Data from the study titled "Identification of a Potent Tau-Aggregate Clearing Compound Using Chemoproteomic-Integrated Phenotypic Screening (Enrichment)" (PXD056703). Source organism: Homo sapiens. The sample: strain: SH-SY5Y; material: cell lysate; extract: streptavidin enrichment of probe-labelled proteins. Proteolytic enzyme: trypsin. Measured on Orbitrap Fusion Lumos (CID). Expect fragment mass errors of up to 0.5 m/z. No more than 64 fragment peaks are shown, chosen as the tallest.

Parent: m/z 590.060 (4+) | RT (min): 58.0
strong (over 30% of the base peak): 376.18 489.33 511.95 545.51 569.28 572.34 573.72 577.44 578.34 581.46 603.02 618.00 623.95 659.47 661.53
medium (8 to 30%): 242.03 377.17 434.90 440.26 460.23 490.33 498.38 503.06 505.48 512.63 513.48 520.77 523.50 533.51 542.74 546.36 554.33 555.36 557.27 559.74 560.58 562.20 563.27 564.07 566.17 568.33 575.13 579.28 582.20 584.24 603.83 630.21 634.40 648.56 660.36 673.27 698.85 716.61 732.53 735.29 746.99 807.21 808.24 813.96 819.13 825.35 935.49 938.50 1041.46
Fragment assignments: 376.18 is y1 +K(+229.16) | 489.33 is y2 +L | 732.53 is y4 +NE | 545.51 is y5^2+ +K(+229.16) | 603.02 is y6^2+ +D | 659.47 is y7^2+ +I | 520.77 is b9^2+ | 577.44 is b10^2+ +I | 623.95 is b14^3+ | 661.53 is b15^3+ +L | 568.33 is b10-H2O^2+ | 377.17 is y1 13C | 490.33 is y2 13C
Proposed sequence: TYDRDNSGMIDK(+229.16)NELK(+229.16) (prob. 99%)
Modifications: a TMT 6/10/11-plex tag on K12 and a TMT 6/10/11-plex tag on K16 | Chemical formula: C94[13C]8H167N25[15N]2O34S | Calculated monoisotopic mass: 2356.2099 Da | Intensity explained: 35% | Cleavages seen: 6 of 15 | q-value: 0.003 | Protein match: Programmed cell death protein 6 (PDCD6, O75340) | Taxon: Homo sapiens | Precursor neutral mass: 2356.211 Da | Order taken from the database: T1-M9, N13-E14